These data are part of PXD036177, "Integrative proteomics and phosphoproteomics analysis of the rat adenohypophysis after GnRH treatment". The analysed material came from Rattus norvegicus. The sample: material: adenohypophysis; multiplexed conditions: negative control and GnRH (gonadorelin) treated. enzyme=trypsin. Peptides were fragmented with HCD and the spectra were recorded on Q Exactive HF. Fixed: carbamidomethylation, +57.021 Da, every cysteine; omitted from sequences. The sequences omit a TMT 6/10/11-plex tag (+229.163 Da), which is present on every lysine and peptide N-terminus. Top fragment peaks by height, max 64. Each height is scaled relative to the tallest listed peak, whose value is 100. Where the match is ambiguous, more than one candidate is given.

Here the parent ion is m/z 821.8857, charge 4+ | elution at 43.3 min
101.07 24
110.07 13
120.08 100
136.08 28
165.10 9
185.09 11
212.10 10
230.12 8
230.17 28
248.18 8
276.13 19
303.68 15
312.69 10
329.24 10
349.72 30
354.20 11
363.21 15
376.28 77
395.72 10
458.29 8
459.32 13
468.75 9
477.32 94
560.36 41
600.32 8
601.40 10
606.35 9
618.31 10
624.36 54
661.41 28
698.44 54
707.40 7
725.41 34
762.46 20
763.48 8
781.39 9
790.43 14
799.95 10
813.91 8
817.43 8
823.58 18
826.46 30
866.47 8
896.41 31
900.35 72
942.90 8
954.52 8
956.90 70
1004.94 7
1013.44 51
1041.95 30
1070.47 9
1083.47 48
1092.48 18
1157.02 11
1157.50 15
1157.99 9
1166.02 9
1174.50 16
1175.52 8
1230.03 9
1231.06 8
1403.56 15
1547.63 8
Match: VECYDYDNDGSHDLIGTFQTTM[+15.9949]TK (confident, 99%)
Modifications: oxidation on M22 | Formula: C135[13C]8H216N32[15N]2O50S2 | Calculated mass: 3283.5055 Da | Precursor mass error: +2.5 ppm | Cleavages seen: 18 of 23 | Source protein: Copine 3 (Cpne3, D3ZLA3) | Residues: 307-330 | Observed mass: 3283.514 Da | Residues whose order the peaks leave open: Y4-D5, Y6-D7, N8-D9, G10-S11, H12-D13
What each peak is: 101.07 is Imm-Q, 110.07 is Imm-H, 120.08 is Imm-F, 136.08 is Imm-Y, 212.10 is internal QT-H2O, 230.12 is internal QT, 230.17 is tag ion, 276.13 is internal FQ, 303.68 is y3-H2O 2+, 312.69 is y3 2+, 329.24 is b1, 354.20 is y4-H2O 2+, 363.21 is y4 2+, 376.28 is y1, 458.29 is b2, 459.32 is y2-H2O, 468.75 is y6-H2O 2+, 477.32 is y2, 560.36 is y3-CH4SO, 606.35 is y3-H2O, 618.31 is b3, 624.36 is y3, 661.41 is y4-CH4SO, 707.40 is y4-H2O, 725.41 is y4, 826.46 is y5, 896.41 is b5, 900.35 is b13 2+, 954.52 is y6, 956.90 is b14 2+, 1013.44 is b15 2+, 1041.95 is b16 2+, 1083.47 is b17-H2O 2+, 1092.48 is b17 2+, 1157.50 is b18-NH3 2+, 1166.02 is b18 2+, 1174.50 is b7, 1230.03 is b19 2+, 1403.56 is b9, 1547.63 is b11